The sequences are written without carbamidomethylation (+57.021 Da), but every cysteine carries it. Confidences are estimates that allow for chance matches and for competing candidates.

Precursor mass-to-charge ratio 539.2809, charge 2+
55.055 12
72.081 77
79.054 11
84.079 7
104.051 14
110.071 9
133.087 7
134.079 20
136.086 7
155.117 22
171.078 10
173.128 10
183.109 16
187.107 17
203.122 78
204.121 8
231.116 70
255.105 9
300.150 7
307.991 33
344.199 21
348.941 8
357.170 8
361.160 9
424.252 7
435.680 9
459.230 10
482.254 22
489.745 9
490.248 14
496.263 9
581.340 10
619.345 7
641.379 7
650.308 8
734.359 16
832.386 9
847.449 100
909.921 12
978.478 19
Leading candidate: VMLDSQGLSK
P(correct): 90%
Lower-ranked matches: none
Modified residues: none | Molecular formula: C45H80N12O16S | Calculated monoisotopic mass: 1076.5536 Da | Matched intensity: 55% | Backbone bonds with an ion: 4 of 9 | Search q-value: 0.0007 | Observed mass: 1076.547 Da | Residues whose order the peaks leave open: S5-K10
Annotation: 847.449: y8; 203.122: a2; 72.081: imm. V; 231.116: b2; 344.199: b3; 978.478: y9; 734.359: y7; 104.051: imm. M; 459.230: b4; 489.745: y9++; 619.345: y6

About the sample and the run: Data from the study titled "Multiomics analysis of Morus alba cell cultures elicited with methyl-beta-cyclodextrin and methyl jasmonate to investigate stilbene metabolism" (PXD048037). Species of origin: Morus alba. Sample conditions: material: suspension culture cells; extract: total protein, phenol extraction, tryptic digest; treatment: control (unelicited); time: 24 h. For digestion, trypsin was used. These are CID spectra acquired on 6550 iFunnel Q-TOF LC/MS.